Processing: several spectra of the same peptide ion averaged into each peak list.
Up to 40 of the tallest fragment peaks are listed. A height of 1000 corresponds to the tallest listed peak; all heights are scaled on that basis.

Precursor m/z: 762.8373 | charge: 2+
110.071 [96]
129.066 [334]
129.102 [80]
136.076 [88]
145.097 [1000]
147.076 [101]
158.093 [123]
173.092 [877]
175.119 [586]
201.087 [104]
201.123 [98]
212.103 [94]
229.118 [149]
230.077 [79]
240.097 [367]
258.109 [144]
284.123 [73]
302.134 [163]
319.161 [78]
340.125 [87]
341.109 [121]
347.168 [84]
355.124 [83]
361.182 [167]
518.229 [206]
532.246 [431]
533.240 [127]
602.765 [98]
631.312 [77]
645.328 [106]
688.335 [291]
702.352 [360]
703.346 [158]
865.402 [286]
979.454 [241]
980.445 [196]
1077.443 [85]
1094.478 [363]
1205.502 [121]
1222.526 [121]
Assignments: y1 +R = 175.12 | y3 +GD = 347.17 | y5 +GN = 518.23 | y6 +I = 631.31 | y7 +G = 688.34 | b2 +TA = 173.09 | b3 +E = 302.13 | y1-NH3 = 158.09 | b3-H2O = 284.12 | a2 = 145.10 | internal AE = 201.09 | internal EQ-H2O = 240.10 | internal EQ = 258.11 | immonium Y = 136.08
Peptide call: TAEQNNY[Oxidation]GIGNGDR (prob. 0.99)
Modifications: oxidation on Y7; Share of listed intensity explained: 50%; Order taken from the database: T1-A2, Q4-Y7, G10-N11, G12-D13

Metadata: Organism(s): Escherichia coli. Which fragmentation method? HCD.